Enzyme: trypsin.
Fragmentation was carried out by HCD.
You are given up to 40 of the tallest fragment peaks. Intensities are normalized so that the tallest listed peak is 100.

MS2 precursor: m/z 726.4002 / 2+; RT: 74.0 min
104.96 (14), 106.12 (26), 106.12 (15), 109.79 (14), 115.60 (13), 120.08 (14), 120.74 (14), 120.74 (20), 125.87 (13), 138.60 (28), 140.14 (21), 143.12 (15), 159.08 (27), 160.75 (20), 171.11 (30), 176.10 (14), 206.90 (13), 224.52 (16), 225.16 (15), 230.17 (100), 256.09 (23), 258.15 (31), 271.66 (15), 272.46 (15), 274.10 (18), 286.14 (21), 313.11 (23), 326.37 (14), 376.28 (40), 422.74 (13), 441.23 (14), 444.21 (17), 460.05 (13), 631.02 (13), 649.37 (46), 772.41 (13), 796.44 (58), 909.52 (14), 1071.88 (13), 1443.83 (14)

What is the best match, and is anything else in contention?
LGDTGVIFGSEK(+229.16) [almost certain]

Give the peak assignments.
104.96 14 unknown
106.12 26 unknown
106.12 15 unknown
109.79 14 unknown
115.60 13 unknown
120.08 14 imm F
120.74 14 unknown
120.74 20 unknown
125.87 13 unknown
138.60 28 unknown
140.14 21 unknown
143.12 15 a2
159.08 27 unknown
160.75 20 unknown
171.11 30 b2
176.10 14 unknown
206.90 13 unknown
224.52 16 unknown
225.16 15 unknown
230.17 100 tag ion
256.09 23 GDT-H2O internal
258.15 31 a3
271.66 15 unknown
272.46 15 unknown
274.10 18 GDT internal
286.14 21 b3
313.11 23 unknown
326.37 14 unknown
376.28 40 y1
422.74 13 unknown
441.23 14 unknown
444.21 17 b5
460.05 13 unknown
631.02 13 unknown
649.37 46 y4
772.41 13 unknown
796.44 58 y5
909.52 14 y6
1071.88 13 unknown
1443.83 14 unknown

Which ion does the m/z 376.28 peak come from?
The peak at m/z 376.28 is y1: the last residue (K), charge 1+.

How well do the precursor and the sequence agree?
Calculated m/z 726.4008 implies an error of -0.8 ppm.